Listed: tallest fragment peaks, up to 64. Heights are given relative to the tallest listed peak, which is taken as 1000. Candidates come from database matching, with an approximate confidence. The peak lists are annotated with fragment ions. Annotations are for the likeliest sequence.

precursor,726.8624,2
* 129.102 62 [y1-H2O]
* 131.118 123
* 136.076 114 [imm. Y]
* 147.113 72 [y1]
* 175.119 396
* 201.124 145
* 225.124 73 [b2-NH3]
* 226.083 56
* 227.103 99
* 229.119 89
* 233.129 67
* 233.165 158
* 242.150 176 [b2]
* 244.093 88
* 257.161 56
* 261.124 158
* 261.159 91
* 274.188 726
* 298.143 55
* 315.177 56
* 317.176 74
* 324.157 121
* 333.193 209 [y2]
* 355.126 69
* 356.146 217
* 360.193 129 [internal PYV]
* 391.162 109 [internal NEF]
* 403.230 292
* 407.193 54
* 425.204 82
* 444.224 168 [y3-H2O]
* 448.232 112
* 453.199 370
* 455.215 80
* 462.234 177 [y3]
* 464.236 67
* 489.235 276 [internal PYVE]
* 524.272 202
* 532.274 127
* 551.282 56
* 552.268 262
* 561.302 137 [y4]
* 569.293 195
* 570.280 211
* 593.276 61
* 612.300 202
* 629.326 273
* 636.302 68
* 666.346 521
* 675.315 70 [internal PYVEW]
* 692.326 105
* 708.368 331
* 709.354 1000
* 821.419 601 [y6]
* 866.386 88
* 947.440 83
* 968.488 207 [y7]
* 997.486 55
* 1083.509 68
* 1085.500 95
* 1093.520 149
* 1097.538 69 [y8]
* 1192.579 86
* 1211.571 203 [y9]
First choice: IQNEFPYVEWK
Certainty: 99%
Elemental formula: C70H97N15O19 | Calculated mass: 1451.7085 Da | Matched intensity: 26% | Bond coverage: 8 of 10 | Residues whose order the peaks leave open: I1-Q2, P6-Y7
Looks chimeric with: LFVGGLSWETSEK (2+, m/z 726.87): b2 261.16, y4 464.24, y5 593.28, y7 866.39, y10 1093.52, y11 1192.58

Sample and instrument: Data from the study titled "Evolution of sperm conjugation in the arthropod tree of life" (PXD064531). Recorded for this sample: organism: Cuerna striata; material: spermatostyles (pooled from several males); extract: SDS-PAGE gel slice, in-gel tryptic digest; fraction: gel slice 3. The proteins had been digested by trypsin. The mass spectrometer was Orbitrap Fusion Lumos.